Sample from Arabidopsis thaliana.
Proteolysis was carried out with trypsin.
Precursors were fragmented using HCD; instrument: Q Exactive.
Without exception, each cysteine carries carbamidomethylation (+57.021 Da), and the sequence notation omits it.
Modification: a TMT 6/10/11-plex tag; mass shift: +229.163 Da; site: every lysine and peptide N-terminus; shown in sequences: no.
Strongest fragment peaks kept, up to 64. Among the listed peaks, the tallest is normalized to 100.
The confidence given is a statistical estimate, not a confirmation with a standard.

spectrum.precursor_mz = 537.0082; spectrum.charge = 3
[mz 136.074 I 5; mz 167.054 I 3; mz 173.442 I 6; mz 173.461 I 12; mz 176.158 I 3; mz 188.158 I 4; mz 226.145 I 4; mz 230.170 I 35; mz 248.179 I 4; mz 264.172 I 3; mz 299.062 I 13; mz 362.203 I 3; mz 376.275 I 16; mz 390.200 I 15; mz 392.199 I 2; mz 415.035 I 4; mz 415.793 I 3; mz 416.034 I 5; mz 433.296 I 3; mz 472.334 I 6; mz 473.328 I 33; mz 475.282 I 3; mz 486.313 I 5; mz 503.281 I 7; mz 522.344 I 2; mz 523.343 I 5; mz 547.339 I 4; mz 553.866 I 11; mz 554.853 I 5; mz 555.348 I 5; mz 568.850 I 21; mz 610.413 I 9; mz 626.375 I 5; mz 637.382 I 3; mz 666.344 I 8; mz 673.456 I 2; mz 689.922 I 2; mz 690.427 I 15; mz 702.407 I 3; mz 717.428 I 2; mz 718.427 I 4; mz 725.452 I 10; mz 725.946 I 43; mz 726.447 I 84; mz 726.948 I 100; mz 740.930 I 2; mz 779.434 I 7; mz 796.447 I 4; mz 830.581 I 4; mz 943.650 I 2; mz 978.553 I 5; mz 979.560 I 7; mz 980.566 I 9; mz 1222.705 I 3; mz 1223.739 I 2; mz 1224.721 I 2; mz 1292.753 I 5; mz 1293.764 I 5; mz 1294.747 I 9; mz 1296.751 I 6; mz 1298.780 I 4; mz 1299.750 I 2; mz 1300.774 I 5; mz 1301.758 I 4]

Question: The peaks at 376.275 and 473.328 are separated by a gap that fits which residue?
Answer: The spacing of 97.053 matches proline (P), whose residue mass is 97.053.

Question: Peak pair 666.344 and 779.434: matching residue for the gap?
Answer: It works out to 113.090, which fits leucine or isoleucine (L/I) (residue mass 113.084).

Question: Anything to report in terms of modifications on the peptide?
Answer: No, there is none to report.

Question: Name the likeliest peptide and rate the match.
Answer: CIYLKPK, very high

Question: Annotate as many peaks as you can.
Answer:
230.170,whole tag
473.328,y2
568.850,b5^2+
376.275,y1
390.200,b1
553.866,y5^2+
610.413,y6^2+
666.344,b3
779.434,b4
503.281,b2
472.334,y4^2+
136.074,immonium Y
830.581,y3
362.203,a1
415.793,y3^2+
475.282,a2

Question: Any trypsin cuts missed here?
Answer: No site was missed.

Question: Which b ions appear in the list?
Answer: b1, b2, b3, b4 and b5.

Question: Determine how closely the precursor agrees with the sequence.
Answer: Expected m/z 537.0087; deviation -0.9 ppm.

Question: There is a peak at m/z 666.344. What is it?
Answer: The m/z 666.344 peak is b3, meaning the first 3 residues (CIY), charge 1+.